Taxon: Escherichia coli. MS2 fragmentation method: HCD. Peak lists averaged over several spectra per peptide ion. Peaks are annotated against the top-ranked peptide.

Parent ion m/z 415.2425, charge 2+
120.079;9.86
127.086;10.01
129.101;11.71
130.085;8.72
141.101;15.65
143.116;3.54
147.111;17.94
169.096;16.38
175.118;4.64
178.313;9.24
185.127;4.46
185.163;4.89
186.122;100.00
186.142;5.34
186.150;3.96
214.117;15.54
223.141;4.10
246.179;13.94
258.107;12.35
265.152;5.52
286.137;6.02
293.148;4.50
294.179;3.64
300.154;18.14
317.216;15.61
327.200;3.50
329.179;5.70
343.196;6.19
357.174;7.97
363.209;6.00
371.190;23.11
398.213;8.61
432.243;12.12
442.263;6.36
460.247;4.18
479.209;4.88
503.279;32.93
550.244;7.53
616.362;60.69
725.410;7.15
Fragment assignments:
| m/z | ion |
|---|---|
| 147.111 | y1 |
| 246.179 | y2 |
| 317.216 | y3 |
| 432.243 | y4 |
| 503.279 | y5 |
| 616.362 | y6 |
| 214.117 | b2 |
| 327.200 | b3 |
| 129.101 | y1-H2O |
| 130.085 | y1-NH3 |
| 186.122 | a2 |
| 185.127 | LA internal |
| 258.107 | ADA internal |
| 286.137 | DAV internal |
| 300.154 | LAD internal |
| 357.174 | ADAV internal |
| 371.190 | LADA internal |
Suggested sequence: NVLADAVK
Estimated confidence: high, 99%
Monoisotopic mass: 828.4705 Da
Backbone bonds with an ion: 6 of 7
Protein's organism: Escherichia coli
Residues the ladder does not order: N1-V2